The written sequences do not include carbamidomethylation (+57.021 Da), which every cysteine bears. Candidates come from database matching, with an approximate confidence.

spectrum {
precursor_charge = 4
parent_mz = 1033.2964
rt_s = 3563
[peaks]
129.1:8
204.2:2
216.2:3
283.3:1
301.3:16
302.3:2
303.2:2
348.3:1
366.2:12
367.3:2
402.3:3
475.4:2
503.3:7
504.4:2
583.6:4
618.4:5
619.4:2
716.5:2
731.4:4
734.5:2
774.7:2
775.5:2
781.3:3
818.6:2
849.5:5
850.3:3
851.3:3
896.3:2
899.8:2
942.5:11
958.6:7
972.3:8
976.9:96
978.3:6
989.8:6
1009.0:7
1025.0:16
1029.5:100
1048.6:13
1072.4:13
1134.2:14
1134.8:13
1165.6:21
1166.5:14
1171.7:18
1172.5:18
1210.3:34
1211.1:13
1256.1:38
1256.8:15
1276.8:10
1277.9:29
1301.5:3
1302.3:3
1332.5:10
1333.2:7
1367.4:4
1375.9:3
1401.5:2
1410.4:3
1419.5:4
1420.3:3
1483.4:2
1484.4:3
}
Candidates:
- VEHHDLSVAGLQSPDRVLGLESPLISSKPQSHSLNTPGK, 0.99
Mods: none
Monoisotopic mass: 4129.1556 Da
Error: +0.2 ppm
Backbone bonds with an ion: 17 of 38
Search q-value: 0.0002
From protein: Rho guanine nucleotide exchange factor 12 (Arhgef12, Q8R4H2)
Residues: 1164-1202
Species: Mus musculus
Observed mass: 4129.156 Da
Order not fixed by the main ion series: V1-E2, S7-V8, G10-D15, R16-S22, P23-I25, P29-H32, S33-N35, G38-K39
Fragment ions: 1256.1 y36(3+); 1210.3 y35(3+) or b23-H2O(2+); 1165.6 y11; 1171.7 y34(3+); 301.3 y3; 1134.2 y33(3+); 1166.5 y11 M+1; 1048.6 y30(3+); 1072.4 y31(3+); 366.2 b3; 1276.8 y12-NH3; 1332.5 b25(2+); 129.1 y1-H2O; 503.3 b4; 849.5 y24(3+); 618.4 b5; 731.4 b6; 583.6 y11(2+); 1419.5 b27(2+); 1301.5 y37(3+); 1375.9 b26(2+); 402.3 y4; 1410.4 b27-H2O(2+); 1483.4 b28(2+); 367.3 b3 M+1; 475.4 a4; 504.4 b4 M+1; 896.3 y17(2+); 619.4 b5 M+1; 204.2 y2; 716.5 y7

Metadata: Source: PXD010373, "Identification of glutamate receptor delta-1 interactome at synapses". This one is from Mus musculus. Sample conditions: strain: Swiss; material: brain synaptic membrane fraction; time: postnatal day 15; extract: immunoprecipitation, on-bead tryptic digest. Enzyme: trypsin. Run on Orbitrap Fusion Lumos, fragmented with HCD. Fragment m/z values are accurate only to about 0.5.